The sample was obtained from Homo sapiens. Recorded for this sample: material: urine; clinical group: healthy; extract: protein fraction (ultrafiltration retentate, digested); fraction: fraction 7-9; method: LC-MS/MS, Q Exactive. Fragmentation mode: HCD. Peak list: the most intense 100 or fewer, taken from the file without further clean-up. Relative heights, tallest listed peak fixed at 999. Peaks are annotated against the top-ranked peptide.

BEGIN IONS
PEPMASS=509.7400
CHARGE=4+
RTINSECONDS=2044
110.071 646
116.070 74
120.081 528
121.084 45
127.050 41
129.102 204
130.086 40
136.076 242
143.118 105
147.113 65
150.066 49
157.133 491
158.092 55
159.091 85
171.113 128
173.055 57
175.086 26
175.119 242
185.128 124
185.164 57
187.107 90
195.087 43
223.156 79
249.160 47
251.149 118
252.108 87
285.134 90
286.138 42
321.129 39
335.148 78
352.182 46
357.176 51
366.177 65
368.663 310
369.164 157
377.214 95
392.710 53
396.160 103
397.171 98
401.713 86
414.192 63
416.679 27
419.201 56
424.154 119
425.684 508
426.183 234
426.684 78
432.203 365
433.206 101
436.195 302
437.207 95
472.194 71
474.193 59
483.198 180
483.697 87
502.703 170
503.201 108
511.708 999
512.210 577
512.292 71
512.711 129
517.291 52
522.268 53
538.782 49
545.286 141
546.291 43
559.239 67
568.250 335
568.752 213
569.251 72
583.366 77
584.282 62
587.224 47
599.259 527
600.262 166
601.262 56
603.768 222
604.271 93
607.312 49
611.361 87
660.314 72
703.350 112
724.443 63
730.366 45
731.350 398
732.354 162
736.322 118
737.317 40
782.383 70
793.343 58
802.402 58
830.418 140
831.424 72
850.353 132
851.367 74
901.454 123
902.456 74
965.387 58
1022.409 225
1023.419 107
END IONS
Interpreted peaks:
110.071	imm H
120.081	imm F
121.084	imm F iso1
136.076	imm Y
143.118	internal AV-CO
157.133	internal AL-CO
158.092	y1-NH3
171.113	internal AV
173.055	internal GD
175.119	y1
185.128	internal AL
195.087	internal GH
223.156	internal HL-CO
251.149	internal HL
252.108	internal GGH
285.134	internal FH
286.138	internal N(deam)AV
335.148	y2
357.176	b6-H2O++
366.177	b6++
368.663	y5++
369.164	y5++ iso1
397.171	y6++
414.192	b3-H2O
416.679	y7-H2O++
425.684	y7++
426.183	y7++ iso1
426.684	y7++ iso2
432.203	b3
433.206	b3 iso1
436.195	y3
474.193	y8-H2O++
483.198	y8++
483.697	y8++ iso1
502.703	y9-H2O++
503.201	y9-H2O++ iso1
511.708	y9++
512.210	y9++ iso1
512.711	y9++ iso2
517.291	a4
545.286	b4
546.291	b4 iso1
559.239	y10-H2O++
568.250	y10++
568.752	y10++ iso1
569.251	y10++ iso2
599.259	y4
600.262	y4 iso1
601.262	y4 iso2
603.768	y11++
604.271	y11++ iso1
660.314	b5
703.350	a6
731.350	b6
732.354	b6 iso1
736.322	y5
793.343	y6
830.418	b7
831.424	b7 iso1
850.353	y7
901.454	b8
902.456	b8 iso1
965.387	y8
1022.409	y9
1023.419	y9 iso1
What it could be: {"FFHLN(deam)AVALGDGGHYTC(cam)R": "99%"}
Calculated monoisotopic mass: 2034.9370 Da; Explained intensity: 83%; Source protein: Alpha-1B-glycoprotein (A1BG, P04217); Residues: 263-280; Taxon: Homo sapiens; Measured neutral mass: 2034.931 Da; Stretches of unproven order: F1-H3